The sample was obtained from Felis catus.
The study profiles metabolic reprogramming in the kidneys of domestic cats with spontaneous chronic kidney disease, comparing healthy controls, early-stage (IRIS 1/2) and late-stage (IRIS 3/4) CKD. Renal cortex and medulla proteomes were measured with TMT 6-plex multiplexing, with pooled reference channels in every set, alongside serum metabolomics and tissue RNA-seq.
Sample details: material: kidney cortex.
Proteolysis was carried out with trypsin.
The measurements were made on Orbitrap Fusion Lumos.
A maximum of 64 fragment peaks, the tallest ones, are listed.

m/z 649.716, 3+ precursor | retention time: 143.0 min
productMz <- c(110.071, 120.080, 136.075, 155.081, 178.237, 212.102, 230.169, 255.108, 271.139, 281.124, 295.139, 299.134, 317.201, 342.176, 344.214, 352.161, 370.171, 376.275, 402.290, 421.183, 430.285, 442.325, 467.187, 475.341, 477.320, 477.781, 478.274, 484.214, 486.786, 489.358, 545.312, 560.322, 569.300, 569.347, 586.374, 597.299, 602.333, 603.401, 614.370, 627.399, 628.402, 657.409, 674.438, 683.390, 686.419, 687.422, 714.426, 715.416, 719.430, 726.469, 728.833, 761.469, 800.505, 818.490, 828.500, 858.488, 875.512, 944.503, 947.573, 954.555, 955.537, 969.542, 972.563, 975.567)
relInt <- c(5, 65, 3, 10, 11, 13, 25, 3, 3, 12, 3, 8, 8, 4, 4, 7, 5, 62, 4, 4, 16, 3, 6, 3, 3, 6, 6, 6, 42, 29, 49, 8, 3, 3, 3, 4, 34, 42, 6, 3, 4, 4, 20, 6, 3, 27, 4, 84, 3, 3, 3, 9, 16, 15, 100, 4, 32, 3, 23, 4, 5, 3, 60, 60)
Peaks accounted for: b6 at 828.500, b5 at 715.416, F immonium at 120.080, y1 at 376.275, b7 at 975.567, y8 at 972.563, b3 at 545.312, y3 at 603.401, y8++ at 486.786, b4 at 602.333, y7 at 875.512, y2 at 489.358, a5 at 687.422, intact tag at 230.169, a7 at 947.573, y4 at 674.438, a6 at 800.505, b2 at 430.285, y6 at 818.490, internal PGG at 212.102, internal PG at 155.081, y5 at 761.469, b1 at 317.201, internal PGGS at 299.134, y9++ at 560.322, y8-NH3++ at 478.274, internal PGGSAN at 484.214, y8-H2O++ at 477.781, y8-NH3 at 955.537, internal PGGSA at 370.171, y4-NH3 at 657.409, a2 at 402.290, y7-NH3 at 858.488, y8-H2O at 954.555, y3-NH3 at 586.374
Interpretation: [TMT6plex]-SIN[Deamidated]GILFPGGSANLK[TMT6plex]
Reliability: 99%
PTMs: a TMT 6/10/11-plex tag on the N-terminus, deamidation on N3 and a TMT 6/10/11-plex tag on K15
Share of listed intensity explained: 88%
Cleavages seen: 14 of 14
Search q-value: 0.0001
From protein: folate gamma-glutamyl hydrolase (GGH, A0ABI7WHL4)
Measured neutral mass: 1946.126 Da